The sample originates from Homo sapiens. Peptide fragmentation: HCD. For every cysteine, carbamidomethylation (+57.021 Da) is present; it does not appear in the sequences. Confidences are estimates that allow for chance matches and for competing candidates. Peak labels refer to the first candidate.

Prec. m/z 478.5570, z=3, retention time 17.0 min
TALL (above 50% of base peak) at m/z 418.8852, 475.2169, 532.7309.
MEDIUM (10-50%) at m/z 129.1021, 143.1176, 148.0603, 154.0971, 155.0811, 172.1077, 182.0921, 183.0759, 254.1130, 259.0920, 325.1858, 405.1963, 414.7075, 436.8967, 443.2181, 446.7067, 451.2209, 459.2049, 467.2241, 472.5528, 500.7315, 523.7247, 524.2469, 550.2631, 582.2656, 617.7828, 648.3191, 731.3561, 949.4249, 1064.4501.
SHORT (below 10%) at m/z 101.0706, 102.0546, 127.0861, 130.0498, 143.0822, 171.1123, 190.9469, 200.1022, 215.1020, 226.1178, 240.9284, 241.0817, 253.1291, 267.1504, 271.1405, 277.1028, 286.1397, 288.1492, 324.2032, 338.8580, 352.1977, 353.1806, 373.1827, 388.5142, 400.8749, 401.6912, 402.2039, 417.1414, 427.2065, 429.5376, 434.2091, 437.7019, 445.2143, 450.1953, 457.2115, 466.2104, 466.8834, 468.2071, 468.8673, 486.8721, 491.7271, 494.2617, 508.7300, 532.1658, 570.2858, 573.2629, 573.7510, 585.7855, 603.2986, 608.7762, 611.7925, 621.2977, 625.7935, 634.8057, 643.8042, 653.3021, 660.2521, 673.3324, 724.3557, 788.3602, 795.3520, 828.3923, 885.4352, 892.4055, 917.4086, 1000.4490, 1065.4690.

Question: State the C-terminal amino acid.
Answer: Glutamate (E)

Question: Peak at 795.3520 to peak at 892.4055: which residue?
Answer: Subtraction gives 97.0535, which matches the residue mass of proline (P) (97.0528).

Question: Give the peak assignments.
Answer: a1 (101.0706); E immonium (102.0546); internal GP-CO (127.0861); y1-H2O (130.0498); internal AA (143.0822); internal AV-CO (143.1176); y1 (148.0603); internal GP (155.0811); internal AV (171.1123); a2 (172.1077); b2-H2O (182.0921); b2-NH3 (183.0759); b2 (200.1022); internal VD (215.1020); b3-H2O (253.1291); b3-NH3 (254.1130); y2-H2O (259.0920); y4^2 (267.1504); b3 (271.1405); y2 (277.1028); internal AVD (286.1397); b4-H2O (352.1977); b4-NH3 (353.1806); y10^3 (388.5142); y3 (405.1963); y7-CH4SO^2 (414.7075); internal DGPM[Oxidation] (417.1414); y7-H2O^2 (437.7019); y8-CH4SO^2 (443.2181); y7^2 (446.7067); y8-H2O^2 (466.2104); b5-H2O (467.2241); b5-NH3 (468.2071); parent-H2O^3 (472.5528); y8^2 (475.2169); y9-CH4SO^2 (500.7315); y9-H2O^2 (523.7247); b6-H2O (524.2469); y9^2 (532.7309); y10-CH4SO^2 (550.2631); y10-H2O^2 (573.2629); y10-NH3^2 (573.7510); y10^2 (582.2656); y11-CH4SO^2 (585.7855); y11-H2O^2 (608.7762); y11^2 (617.7828); b7-H2O (621.2977); b12-H2O^2 (634.8057); b12^2 (643.8042); y5 (648.3191); y12^2 (653.3021); y6-CH4SO (731.3561); y6 (795.3520); y8-CH4SO (885.4352); y7 (892.4055); y8 (949.4249); y9-CH4SO (1000.4490); y9 (1064.4501)

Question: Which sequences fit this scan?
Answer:
#1 QAAVDGPM[Oxidation]DKKEE - 0.99